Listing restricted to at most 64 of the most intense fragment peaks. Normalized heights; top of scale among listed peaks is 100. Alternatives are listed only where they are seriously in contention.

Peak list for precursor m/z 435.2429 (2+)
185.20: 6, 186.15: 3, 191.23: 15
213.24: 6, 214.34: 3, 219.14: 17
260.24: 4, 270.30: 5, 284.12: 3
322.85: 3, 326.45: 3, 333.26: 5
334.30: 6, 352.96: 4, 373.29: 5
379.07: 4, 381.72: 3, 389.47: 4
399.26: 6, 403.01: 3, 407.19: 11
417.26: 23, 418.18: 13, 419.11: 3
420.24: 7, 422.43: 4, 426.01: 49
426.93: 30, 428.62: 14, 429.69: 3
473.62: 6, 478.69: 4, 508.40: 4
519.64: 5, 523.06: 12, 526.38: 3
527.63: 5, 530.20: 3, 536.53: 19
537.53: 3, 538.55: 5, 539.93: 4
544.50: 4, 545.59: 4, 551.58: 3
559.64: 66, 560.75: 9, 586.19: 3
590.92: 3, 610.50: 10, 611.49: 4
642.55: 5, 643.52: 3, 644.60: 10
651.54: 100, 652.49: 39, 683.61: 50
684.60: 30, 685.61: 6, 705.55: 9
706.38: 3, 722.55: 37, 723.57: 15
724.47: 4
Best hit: FADYLLK, probability 0.99
Elemental formula: C43H64N8O11
Calculated monoisotopic mass: 868.4695 Da
Share of listed intensity explained: 41%
Backbone bonds with an ion: 4 of 6
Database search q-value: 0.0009
Source protein: Alpha-1,4 glucan phosphorylase (SELMODRAFT_164611, D8QTF4)
Residues whose order the peaks leave open: Y4-L5, L6-K7
Fragment annotation: 536.53 [y4]; 651.54 [y5 +D]; 722.55 [y6 +A]; 219.14 [b2 +FA]; 334.30 [b3 +D]; 610.50 [b5 +YL]; 191.23 [a2]; 705.55 [b6-H2O or y6-NH3]; 426.01 [precursor-H2O²⁺]; 537.53 [y4 13C]; 611.49 [b5 13C]; 652.49 [y5 13C]

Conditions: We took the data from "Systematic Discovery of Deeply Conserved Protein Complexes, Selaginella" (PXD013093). This sample is of Selaginella moellendorffii origin. Sample conditions: run type: fraction series; material: green tissue; extract: native protein extract, size exclusion chromatography; fraction: SEC fraction 12. Proteolysis was carried out with trypsin. These spectra were measured on Orbitrap Fusion Lumos. Fragment masses are of low resolution, good to about 0.5 m/z.